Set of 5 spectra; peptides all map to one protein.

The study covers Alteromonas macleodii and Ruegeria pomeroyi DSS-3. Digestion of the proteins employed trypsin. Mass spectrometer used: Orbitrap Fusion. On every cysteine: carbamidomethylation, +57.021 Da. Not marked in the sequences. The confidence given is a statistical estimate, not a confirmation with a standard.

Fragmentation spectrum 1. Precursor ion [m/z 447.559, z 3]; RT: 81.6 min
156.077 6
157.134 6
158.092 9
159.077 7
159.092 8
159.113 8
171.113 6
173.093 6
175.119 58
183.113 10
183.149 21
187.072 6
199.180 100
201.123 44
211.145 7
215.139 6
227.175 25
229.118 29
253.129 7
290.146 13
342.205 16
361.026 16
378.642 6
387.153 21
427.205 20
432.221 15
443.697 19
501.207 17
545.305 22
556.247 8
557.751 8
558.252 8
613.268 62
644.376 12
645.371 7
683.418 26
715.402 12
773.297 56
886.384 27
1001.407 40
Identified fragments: y1 (175.119), y2 (290.146), y3 (427.205), y4 (556.247), y5 (613.268), y6 (773.297), y6++ (387.153), y7 (886.384), y7++ (443.697), y8 (1001.407), y8++ (501.207), y9++ (557.751), b2 (227.175), y1-NH3 (158.092), y6-NH3++ (378.642), a2 (199.180), int. GE-CO (159.077), int. GE (187.072), int. ID-CO (201.123), int. ID (229.118), y9++ isotope (558.252)
Peptide call: LLIDLCGEHDR
Confidence: 99%

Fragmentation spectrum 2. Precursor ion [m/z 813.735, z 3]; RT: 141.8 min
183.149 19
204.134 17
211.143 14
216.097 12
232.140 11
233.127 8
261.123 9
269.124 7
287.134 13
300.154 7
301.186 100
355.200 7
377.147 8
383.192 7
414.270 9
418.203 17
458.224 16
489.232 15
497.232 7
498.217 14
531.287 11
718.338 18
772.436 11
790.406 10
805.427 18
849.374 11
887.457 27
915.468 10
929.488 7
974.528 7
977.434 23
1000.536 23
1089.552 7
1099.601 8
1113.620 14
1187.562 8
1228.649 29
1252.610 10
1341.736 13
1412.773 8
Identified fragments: y2 (204.134), y3 (301.186), y4 (414.270), y7 (790.406), y9 (974.528), y10 (1089.552), y11 (1252.610), b4 (458.224), b6 (718.338), b7 (849.374), b8 (977.434), b10 (1187.562), int. PL-CO (183.149), int. PL (211.143), int. PY-CO (233.127), int. PY (261.123), int. DAL (300.154), int. NDF (377.147), int. PLYD (489.232)
Peptide call: DKVDPYMQPLYDALNDFLPGK
Confidence: 99%

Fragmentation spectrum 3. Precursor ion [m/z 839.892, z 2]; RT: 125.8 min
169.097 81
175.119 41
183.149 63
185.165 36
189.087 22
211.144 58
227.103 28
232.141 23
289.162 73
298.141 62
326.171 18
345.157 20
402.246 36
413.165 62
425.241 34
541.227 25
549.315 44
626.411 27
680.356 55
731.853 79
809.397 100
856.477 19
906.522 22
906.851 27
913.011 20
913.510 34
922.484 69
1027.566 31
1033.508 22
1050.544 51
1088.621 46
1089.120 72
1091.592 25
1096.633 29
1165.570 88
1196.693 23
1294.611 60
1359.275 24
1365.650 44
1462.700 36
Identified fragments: y1 (175.119), y2 (232.141), y3 (289.162), y4 (402.246), y5 (549.315), y6 (680.356), y7 (809.397), y8 (922.484), y9 (1050.544), y10 (1165.570), y11 (1294.611), y12 (1365.650), y13 (1462.700), y13++ (731.853), y9-NH3 (1033.508), a2 (189.087), int. PA (169.097), int. PAE (298.141), int. PAED (413.165), int. PAEDQ (541.227)
Peptide call: DTPAEDQLEMFLGGR
Confidence: 99%

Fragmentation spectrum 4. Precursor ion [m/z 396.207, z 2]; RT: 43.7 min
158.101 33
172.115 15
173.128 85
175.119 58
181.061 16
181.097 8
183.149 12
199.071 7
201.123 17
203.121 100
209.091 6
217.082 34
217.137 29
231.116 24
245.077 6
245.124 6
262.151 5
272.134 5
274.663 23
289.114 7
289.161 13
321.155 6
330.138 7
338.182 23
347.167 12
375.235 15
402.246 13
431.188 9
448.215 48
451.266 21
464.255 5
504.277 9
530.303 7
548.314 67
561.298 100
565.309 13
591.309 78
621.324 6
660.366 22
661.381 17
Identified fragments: y1 (175.119), y3 (347.167), y4 (448.215), y5 (561.298), y6 (660.366), b2 (231.116), y2-H2O (272.134), y3-NH3 (330.138), y4-NH3 (431.188), a2 (203.121)
Peptide call: MVITGDR
Confidence: 99%

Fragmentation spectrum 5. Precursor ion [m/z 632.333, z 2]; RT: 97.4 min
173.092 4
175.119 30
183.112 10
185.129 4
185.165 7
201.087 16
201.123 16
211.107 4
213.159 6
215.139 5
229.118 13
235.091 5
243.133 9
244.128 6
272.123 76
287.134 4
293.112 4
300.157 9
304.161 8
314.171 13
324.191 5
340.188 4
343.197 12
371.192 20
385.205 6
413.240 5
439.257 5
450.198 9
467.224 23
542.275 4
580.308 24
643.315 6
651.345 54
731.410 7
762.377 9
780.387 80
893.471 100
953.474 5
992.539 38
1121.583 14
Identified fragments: y1 (175.119), y2 (304.161), y3 (467.224), y4 (580.308), y5 (651.345), y6 (780.387), y7 (893.471), y8 (992.539), y9 (1121.583), b3 (272.123), b4 (371.192), y2-NH3 (287.134), y3-NH3 (450.198), y6-H2O (762.377), a3 (244.128), a4 (343.197), int. AE-CO (173.092), int. AL (185.129), int. VL-CO (185.165), int. AE (201.087), int. EV-CO (201.123), int. EV-H2O (211.107), int. VL (213.159), int. LE-CO (215.139), int. EV (229.118), int. LE (243.133), int. YE (293.112), int. AEV (300.157), int. LEA (314.171), int. AEVL (413.240)
Peptide call: AAEVLEALYER
Confidence: 99%

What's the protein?
PhoH-like protein (SPOA0006, Q5LLK3, Ruegeria pomeroyi).

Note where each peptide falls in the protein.
LLIDLCGEHDR (27-37), AAEVLEALYER (69-79), DTPAEDQLEMFLGGR (105-119), DKVDPYMQPLYDALNDFLPGK (201-221), MVITGDR (276-282).

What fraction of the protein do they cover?
19% coverage, from 65 of 336 residues.